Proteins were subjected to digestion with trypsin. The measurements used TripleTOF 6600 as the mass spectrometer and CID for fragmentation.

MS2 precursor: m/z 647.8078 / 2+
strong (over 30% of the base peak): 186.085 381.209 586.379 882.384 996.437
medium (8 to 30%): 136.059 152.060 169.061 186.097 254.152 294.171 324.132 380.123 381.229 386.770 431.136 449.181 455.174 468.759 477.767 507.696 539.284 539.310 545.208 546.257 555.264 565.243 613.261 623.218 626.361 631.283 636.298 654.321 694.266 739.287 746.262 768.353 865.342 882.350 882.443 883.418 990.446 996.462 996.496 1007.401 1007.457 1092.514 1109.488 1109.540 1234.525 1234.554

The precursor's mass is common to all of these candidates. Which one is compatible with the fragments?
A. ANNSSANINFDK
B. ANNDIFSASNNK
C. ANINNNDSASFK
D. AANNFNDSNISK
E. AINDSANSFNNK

C
How many b and y ions match? 3 for A, 3 for B, 9 for C, 0 for D and 1 for E.

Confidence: confident, 99%
Fragment ions:
381.209 → y3 +SFK
539.284 → y5 +SA
654.321 → y6 +D
768.353 → y7 +N
882.384 → y8 +N
996.437 → y9 +N
1109.540 → y10 +I
555.264 → y10^2
186.085 → b2 +AN
636.298 → y6-H2O
1092.514 → y10-NH3
546.257 → y10-H2O^2
169.061 → b2-NH3
739.287 → b7-NH3